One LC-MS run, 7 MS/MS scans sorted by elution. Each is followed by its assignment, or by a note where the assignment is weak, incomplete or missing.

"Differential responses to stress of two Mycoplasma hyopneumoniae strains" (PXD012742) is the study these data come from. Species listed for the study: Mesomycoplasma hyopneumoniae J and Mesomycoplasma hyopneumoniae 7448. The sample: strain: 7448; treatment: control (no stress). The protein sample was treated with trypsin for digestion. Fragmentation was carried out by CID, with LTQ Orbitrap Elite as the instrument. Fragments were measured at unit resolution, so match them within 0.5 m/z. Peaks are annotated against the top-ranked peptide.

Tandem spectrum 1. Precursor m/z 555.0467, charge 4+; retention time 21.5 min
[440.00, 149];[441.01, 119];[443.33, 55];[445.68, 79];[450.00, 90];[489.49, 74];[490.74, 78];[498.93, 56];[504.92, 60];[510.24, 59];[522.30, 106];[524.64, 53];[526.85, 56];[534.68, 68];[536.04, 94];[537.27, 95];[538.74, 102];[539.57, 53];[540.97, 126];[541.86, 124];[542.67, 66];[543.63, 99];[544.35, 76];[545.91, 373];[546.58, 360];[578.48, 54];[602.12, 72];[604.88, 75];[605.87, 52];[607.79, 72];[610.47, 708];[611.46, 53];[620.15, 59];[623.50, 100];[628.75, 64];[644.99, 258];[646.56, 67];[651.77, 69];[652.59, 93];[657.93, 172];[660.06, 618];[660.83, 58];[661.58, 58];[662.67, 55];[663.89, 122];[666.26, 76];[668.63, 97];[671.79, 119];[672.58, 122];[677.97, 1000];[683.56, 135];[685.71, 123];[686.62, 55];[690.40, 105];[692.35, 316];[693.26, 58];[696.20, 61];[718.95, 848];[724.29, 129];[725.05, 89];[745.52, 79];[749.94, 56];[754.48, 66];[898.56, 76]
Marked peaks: {"b(8)(2+)": 450.00, "y(9)(2+)": 545.91, "y(10)(2+)": 610.47, "y(16)(3+)": 644.99, "y(11)(2+)": 660.06, "y(17)(3+)": 677.97, "y(12)(2+)": 724.29, "b(8)": 898.56}
Shortlist: {"GQVKLNEEVEIVGYREEPK with an M+1 precursor": "probable"}
Modifications: none
Matched intensity: 36%
Organism: Mesomycoplasma hyopneumoniae

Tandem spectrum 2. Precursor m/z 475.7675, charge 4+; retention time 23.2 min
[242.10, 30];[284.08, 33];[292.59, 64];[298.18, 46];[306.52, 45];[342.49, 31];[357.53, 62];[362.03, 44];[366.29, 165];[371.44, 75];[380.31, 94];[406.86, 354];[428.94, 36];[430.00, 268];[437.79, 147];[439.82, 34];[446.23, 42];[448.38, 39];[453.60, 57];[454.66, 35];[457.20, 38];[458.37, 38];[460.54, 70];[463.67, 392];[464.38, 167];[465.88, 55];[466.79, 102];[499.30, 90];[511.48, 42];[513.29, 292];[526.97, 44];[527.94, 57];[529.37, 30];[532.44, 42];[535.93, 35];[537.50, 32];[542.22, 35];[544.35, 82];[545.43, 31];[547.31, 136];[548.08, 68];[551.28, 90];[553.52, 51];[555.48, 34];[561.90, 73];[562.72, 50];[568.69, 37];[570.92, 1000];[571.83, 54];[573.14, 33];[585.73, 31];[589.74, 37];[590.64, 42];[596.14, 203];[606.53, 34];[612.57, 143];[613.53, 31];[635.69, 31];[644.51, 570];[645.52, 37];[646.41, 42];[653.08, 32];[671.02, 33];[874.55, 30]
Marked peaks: {"b(3)": 371.44, "b(6)(2+)": 380.31, "y(7)(2+)": 406.86, "b(7)(2+)": 437.79, "y(8)(2+)": 463.67, "b(4)": 499.30, "y(9)(2+)": 513.29, "b(9)(2+)": 544.35, "y(10)(2+)": 570.92, "y(15)(3+)": 596.14, "b(5)": 612.57, "b(5) iso1": 613.53, "y(11)(2+)": 644.51, "b(7)": 874.55}
Shortlist: {"LKEQLFDVNPRIPSSR with an M+1 precursor": "secure"}
Modifications: none
Matched intensity: 56%
Organism: Mesomycoplasma hyopneumoniae

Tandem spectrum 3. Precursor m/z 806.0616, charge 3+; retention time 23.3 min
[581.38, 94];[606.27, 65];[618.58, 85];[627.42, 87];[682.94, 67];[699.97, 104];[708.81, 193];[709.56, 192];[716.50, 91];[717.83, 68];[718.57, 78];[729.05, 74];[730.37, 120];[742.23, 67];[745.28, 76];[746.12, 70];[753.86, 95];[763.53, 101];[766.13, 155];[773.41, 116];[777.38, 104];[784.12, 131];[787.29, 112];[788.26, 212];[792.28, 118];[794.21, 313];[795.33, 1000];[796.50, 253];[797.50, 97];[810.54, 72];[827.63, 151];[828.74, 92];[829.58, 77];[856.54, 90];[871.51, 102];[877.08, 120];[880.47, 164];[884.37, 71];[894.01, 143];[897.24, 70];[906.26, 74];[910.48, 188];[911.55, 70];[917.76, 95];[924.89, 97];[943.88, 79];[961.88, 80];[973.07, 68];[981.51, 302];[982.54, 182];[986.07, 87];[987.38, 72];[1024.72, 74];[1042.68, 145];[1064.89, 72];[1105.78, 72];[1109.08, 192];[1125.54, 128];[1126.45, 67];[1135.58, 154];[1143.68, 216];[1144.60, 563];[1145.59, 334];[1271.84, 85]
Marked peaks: {"b(11)-H2O(2+)": 627.42, "y(13)(2+)": 795.33, "y(6)": 796.50, "y(6) iso1": 797.50, "b(7)-NH3": 810.54, "b(7)": 827.63, "b(7) iso1": 828.74, "b(16)(2+)": 961.88, "y(8)": 982.54, "b(9)": 1042.68, "b(10)": 1143.68, "y(9)": 1145.59, "b(11)": 1271.84}
Shortlist: {"EALELRDTNTKYADN(deam)WYGQK": "uncertain", "EALELRDTNTKYADNWYGQ(deam)K": "outside chance", "EALELRDTNTKYADNWYGQK with an M+1 precursor": "outside chance"}
Organism: Mesomycoplasma hyopneumoniae

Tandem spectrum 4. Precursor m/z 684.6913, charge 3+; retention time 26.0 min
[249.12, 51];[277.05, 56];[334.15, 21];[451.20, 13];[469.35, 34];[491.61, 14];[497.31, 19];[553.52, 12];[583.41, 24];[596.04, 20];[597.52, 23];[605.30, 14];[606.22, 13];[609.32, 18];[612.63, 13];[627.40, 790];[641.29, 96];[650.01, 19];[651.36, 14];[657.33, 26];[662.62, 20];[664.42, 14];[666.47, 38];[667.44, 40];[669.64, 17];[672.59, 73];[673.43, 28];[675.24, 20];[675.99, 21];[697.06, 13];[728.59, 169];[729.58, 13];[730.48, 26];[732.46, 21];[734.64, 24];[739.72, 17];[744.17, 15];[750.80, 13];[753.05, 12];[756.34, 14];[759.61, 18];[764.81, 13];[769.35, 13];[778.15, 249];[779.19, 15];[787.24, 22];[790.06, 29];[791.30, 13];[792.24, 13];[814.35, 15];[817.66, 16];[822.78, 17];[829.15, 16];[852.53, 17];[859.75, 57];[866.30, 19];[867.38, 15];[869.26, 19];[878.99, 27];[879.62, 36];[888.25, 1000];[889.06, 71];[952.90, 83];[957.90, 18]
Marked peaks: {"b(2)": 277.05, "b(3)": 334.15, "y(11)(2+)": 627.40, "y(13)(2+)": 728.59, "y(14)(2+)": 778.15, "y(15)(2+)": 859.75, "y(16)-H2O(2+)": 878.99, "y(16)(2+)": 888.25, "b(17)(2+) or y(17)(2+)": 952.90}
Shortlist: {"FEGYVTTEVLEGHLKNSK with an M+1 precursor": "favoured", "FEGYVTTEVLEGHLKN(deam)SK": "outside chance"}
Organism: Mesomycoplasma hyopneumoniae

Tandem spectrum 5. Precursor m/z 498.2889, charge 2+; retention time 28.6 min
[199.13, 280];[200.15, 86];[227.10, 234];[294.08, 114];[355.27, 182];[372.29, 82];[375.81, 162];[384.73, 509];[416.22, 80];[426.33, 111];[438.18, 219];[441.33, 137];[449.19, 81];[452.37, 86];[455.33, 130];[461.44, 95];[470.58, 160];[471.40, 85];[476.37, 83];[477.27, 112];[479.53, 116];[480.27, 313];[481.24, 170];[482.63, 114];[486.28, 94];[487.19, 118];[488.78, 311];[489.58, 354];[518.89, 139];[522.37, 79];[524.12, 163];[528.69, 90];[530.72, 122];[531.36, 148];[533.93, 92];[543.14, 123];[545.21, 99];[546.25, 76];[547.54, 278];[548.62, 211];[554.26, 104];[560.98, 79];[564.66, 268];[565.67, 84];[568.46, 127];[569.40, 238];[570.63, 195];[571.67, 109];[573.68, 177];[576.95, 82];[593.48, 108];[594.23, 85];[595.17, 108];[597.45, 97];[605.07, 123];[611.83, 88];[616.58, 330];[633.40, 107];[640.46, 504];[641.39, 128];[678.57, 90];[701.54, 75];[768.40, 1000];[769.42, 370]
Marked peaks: {"a(2)": 199.13, "b(2)": 227.10, "y(2)": 294.08, "b(3)": 355.27, "y(6)(2+)": 384.73, "b(4)": 426.33, "p-H2O(2+)": 488.78, "y(4)": 569.40, "y(5)": 640.46, "y(5) iso1": 641.39, "b(6)": 701.54, "y(6)": 768.40, "y(6) iso1": 769.42}
Shortlist: {"ILQAFQFK with an M+1 precursor": "secure"}
Modifications: none
Matched intensity: 37%
Organism: Mesomycoplasma hyopneumoniae

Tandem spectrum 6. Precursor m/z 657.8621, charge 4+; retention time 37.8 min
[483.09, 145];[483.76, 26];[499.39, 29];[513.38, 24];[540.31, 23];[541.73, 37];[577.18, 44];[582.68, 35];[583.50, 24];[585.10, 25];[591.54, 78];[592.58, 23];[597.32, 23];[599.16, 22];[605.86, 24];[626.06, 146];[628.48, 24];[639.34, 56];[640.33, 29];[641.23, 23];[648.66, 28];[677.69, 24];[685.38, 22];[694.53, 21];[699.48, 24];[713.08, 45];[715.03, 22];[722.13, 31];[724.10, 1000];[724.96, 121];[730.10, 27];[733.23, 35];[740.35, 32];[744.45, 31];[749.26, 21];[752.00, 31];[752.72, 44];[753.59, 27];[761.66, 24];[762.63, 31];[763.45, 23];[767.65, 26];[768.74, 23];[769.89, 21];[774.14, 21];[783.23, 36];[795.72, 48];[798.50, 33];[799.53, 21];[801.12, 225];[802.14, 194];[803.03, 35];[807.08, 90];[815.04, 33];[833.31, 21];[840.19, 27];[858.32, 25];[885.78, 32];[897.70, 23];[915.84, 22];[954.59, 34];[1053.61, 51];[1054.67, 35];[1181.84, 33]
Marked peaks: {"y(13)(3+)": 483.09, "y(11)(2+)": 626.06, "b(7)": 699.48, "y(13)(2+)": 724.10, "b(8)": 798.50, "b(8) iso1": 799.53, "y(23)(3+)": 801.12, "b(16)-H2O(2+)": 807.08}
Shortlist: {"VKPGM(ox)LGVNIGVPVPREPFSFGGTR with an M+1 precursor": "probable"}
Modifications: oxidation on M5
Matched intensity: 46%
Organism: Mesomycoplasma hyopneumoniae

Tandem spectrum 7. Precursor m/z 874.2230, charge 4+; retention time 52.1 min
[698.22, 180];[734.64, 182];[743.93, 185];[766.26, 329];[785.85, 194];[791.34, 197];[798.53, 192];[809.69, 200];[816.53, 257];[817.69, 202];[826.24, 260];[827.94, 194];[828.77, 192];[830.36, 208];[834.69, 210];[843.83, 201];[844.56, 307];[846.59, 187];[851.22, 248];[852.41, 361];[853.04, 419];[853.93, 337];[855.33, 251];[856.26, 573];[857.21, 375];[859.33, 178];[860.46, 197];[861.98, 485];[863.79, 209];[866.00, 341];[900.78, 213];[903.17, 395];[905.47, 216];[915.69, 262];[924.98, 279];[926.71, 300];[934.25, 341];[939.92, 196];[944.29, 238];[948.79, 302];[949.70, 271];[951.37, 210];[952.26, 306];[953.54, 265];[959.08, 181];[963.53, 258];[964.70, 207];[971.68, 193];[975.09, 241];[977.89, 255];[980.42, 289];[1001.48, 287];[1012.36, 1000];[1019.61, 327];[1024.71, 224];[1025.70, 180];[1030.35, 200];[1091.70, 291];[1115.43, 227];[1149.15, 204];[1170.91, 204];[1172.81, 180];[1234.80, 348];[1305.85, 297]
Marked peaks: -
Shortlist: not identified